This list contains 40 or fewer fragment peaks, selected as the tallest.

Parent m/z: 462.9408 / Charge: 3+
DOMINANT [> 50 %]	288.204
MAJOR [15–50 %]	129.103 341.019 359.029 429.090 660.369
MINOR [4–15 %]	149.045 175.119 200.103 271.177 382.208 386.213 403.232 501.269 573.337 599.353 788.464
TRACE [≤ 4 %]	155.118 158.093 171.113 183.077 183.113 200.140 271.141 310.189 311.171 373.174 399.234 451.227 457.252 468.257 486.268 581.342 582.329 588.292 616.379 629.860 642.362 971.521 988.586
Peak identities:
- y2, 288.204
- y6, 660.369
- y5, 573.337
- y1, 175.119
- b6, 599.353
- int. AQ, 200.103
- y7, 788.464
- y3, 403.232
- y2-NH3, 271.177
- b4-NH3, 382.208
- b3-NH3, 311.171
- y6-H2O, 642.362
- b6-H2O, 581.342
- y1-NH3, 158.093
- b5, 486.268
- b5-H2O, 468.257
- b6-NH3, 582.329
- int. AQA, 271.141
- int. SGLD, 373.174
- b2-NH3, 183.113
- b2, 200.140
- y12++, 629.860
- b3-H2O, 310.189
- b4, 399.234
- y9, 988.586
- int. GL, 171.113
Candidate: KAQASLKSGLDLR [near certain, 99%]
Modifications: none
Chemical formula: C59H107N19O19
Theoretical neutral mass: 1385.7991 Da
Precursor mass error: +1.1 ppm
Intensity explained: 61%
Protein match: MOB kinase activator 3C (MOB3C, Q70IA8)
Location: 33-45
Residues whose order the peaks leave open: Q3-A4, G9-L10

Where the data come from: Sample origin: Homo sapiens. The proteins underwent trypsin digestion. MS2 fragmentation method: HCD.